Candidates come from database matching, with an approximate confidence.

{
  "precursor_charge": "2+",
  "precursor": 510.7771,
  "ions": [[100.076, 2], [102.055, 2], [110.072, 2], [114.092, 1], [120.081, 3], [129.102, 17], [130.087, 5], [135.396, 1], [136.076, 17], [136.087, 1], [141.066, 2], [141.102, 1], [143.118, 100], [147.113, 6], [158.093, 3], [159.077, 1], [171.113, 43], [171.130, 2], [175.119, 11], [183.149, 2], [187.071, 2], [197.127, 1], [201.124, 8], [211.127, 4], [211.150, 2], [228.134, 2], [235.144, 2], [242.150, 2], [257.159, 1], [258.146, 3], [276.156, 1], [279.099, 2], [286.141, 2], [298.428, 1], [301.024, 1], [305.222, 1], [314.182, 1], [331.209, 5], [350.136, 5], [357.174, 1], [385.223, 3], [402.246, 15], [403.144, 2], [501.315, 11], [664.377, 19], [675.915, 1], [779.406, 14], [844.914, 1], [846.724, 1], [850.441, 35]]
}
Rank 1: AVADYVAGVR (99%)
Modifications: none
Calculated mass: 1019.5400 Da
From protein: C-type cytochrome (H16_A3451, Q0K652)
Residues: 210-219
Taxon: Cupriavidus necator
Order not fixed by the main ion series: A1-V2, G8-V9
Peak assignments:
ion	m/z
imm Y	136.076
a2	143.118
y1-17	158.093
int AD-28	159.077
b2	171.113
y1	175.119
int AD	187.071
int VAG	228.134
b3	242.150
y2-17	257.159
int DY	279.099
int VAD	286.141
y3-17	314.182
y3	331.209
int ADY	350.136
b4	357.174
y4-17	385.223
y4	402.246
y5	501.315
y6	664.377
y7	779.406
y8	850.441

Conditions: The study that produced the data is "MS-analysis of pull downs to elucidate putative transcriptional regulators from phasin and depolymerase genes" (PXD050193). Sample source (organism): Cupriavidus necator H16. Experimental condition: strain: Re2058/pCB113 (derived from H16); material: promoter pull-down eluate from crude protein extract; medium: mineral salts medium with canola oil and urea; treatment: promoter DNA pull-down. enzyme=trypsin. For these measurements the instrument was Q Exactive HF. Charge deconvolution was applied to those fragments whose charge was readable.